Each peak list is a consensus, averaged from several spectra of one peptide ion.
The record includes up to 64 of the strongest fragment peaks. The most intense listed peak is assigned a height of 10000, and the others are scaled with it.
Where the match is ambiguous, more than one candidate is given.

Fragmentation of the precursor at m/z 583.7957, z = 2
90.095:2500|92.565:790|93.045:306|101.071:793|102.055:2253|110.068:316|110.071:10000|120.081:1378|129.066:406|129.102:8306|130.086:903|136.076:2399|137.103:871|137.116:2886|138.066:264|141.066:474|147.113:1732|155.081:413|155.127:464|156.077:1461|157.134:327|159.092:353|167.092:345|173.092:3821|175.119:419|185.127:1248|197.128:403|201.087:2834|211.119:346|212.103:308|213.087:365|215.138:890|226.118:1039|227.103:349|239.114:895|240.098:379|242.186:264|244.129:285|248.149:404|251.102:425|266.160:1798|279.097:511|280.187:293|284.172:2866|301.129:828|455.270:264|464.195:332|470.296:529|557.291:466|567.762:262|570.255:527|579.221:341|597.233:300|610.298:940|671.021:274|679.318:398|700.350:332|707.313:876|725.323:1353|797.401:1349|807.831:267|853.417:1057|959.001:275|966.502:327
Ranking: {"AEIKDYYHK": "very strong, 99%"}
Elemental formula: C54H79N13O16
Monoisotopic mass: 1165.5768 Da
Share of listed intensity explained: 64%
Cleavages seen: 6 of 8
Protein: Metal-binding protein ZinT (zinT, P76344)
Location: 91-99
Order not shown by the fragments: A1-E2
What each peak is:
m/z 110.071: imm(H)
m/z 129.102: y1-H2O
m/z 173.092: a2
m/z 284.172: y2
m/z 201.087: b2
m/z 136.076: imm(Y)
m/z 102.055: imm(E)
m/z 266.160: y2-H2O
m/z 147.113: y1
m/z 725.323: y5
m/z 853.417: y6
m/z 610.298: y4
m/z 130.086: y1-NH3
m/z 707.313: y5-H2O
m/z 301.129: internal YH
m/z 570.255: internal KDYY
m/z 279.097: internal DY
m/z 557.291: b5
m/z 251.102: internal DY-CO
m/z 579.221: internal DYYH
m/z 464.195: internal YYH
m/z 966.502: y7
m/z 244.129: internal KD
m/z 242.186: internal IK

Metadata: The sample was prepared from Escherichia coli. Tandem mass spectra were obtained by HCD.